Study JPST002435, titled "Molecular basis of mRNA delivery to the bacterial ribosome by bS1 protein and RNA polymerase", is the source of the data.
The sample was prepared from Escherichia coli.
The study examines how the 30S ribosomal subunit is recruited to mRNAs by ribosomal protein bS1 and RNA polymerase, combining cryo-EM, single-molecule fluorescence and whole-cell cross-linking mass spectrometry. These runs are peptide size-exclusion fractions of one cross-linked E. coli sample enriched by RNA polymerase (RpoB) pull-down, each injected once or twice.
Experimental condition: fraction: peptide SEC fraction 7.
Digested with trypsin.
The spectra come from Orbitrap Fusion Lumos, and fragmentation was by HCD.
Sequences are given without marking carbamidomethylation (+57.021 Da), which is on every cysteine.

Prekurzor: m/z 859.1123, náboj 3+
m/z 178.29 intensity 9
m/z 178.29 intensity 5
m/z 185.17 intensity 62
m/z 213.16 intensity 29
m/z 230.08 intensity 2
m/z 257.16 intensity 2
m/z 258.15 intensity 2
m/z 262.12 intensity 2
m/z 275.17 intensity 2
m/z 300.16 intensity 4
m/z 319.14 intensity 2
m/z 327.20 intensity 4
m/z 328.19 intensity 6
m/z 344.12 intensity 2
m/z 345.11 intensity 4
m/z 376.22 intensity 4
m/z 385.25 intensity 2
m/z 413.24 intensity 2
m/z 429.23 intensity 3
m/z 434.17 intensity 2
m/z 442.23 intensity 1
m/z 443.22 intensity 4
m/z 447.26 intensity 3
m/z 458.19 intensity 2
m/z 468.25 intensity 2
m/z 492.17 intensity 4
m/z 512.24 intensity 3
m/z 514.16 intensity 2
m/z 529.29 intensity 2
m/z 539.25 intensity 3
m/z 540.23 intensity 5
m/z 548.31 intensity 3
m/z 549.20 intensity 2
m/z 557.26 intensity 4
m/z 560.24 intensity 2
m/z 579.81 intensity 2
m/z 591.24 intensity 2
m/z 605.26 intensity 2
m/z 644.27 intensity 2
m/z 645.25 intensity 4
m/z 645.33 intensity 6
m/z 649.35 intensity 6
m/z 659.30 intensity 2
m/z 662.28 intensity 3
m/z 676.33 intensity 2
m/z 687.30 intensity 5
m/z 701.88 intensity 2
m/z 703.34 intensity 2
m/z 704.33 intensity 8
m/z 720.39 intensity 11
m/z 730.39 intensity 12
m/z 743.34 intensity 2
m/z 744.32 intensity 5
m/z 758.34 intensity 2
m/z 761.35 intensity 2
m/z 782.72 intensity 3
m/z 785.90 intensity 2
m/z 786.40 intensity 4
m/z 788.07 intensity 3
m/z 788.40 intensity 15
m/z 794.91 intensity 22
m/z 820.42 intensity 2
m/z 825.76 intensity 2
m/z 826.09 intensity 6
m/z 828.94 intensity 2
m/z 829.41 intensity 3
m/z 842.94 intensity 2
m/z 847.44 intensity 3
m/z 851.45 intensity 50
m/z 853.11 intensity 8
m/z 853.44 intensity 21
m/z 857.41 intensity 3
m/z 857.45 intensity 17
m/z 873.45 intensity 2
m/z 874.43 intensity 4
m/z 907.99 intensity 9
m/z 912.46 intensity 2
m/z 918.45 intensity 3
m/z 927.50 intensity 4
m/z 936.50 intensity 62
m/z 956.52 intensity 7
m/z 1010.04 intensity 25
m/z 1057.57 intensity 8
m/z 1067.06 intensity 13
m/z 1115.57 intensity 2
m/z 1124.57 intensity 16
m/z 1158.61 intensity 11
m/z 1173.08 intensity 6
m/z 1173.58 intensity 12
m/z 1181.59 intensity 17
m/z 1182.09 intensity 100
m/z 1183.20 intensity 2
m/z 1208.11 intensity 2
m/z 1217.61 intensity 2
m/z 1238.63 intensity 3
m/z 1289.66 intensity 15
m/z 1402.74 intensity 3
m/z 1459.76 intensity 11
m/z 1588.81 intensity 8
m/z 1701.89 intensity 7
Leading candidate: VIN[Deamidated]DNFGIIEGLMTTVHATTATQK, 99%
Elemental formula: C112H183N29O38S | Calculated monoisotopic mass: 2574.3000 Da | Precursor mass error: +5.9 ppm | Bonds covered: 22 of 23 | Neutral mass: 2574.315 Da | Order not shown by the fragments: Q23-K24
Assigned peaks: 185.17 [a2] | 213.16 [b2] | 230.08 [internal DN] | 257.16 [y2-H2O] | 258.15 [y2-NH3] | 262.12 [internal NF] | 275.17 [y2] | 300.16 [internal IEG] | 319.14 [internal NFG] | 328.19 [b3] | 345.11 [internal N[Deamidated]DN] | 376.22 [y3] | 413.24 [internal GIIE] | 429.23 [y8²⁺] | 434.17 [internal DNFG] | 443.22 [b4] | 447.26 [y4] | 458.19 [internal IN[Deamidated]DN] | 492.17 [internal N[Deamidated]DNF] | 529.29 [y10²⁺] | 539.25 [b5-H2O] | 540.23 [b5-NH3] | 548.31 [y5] | 557.26 [b5] | 579.81 [y11²⁺] | 645.33 [y12²⁺] | 649.35 [y6] | 676.33 [a6] | 687.30 [b6-NH3] | 701.88 [y13²⁺] | 704.33 [b6] | 720.39 [y7] | 730.39 [y14²⁺] | 743.34 [b7-H2O] | 744.32 [b7-NH3] | 761.35 [b7] | 785.90 [y15-H2O²⁺] | 788.40 [y22³⁺] | 794.91 [y15²⁺] | 826.09 [y23³⁺] | 842.94 [y16-NH3²⁺] | 851.45 [y16²⁺] | 853.11 [precursor-H2O³⁺] | 853.44 [precursor-NH3³⁺] | 857.41 [b8-NH3] | 857.45 [y8] | 874.43 [b8] | 907.99 [y17²⁺] | 927.50 [y18-H2O²⁺] | 936.50 [y18²⁺] | 956.52 [y9] | 1010.04 [y19²⁺] | 1057.57 [y10] | 1067.06 [y20²⁺] | 1115.57 [y21-H2O²⁺] | 1124.57 [y21²⁺] | 1158.61 [y11] | 1173.08 [y22-H2O²⁺] | 1173.58 [b11] | 1182.09 [y22²⁺] | 1238.63 [y23²⁺] | 1289.66 [y12] | 1402.74 [y13] | 1459.76 [y14] | 1588.81 [y15] | 1701.89 [y16]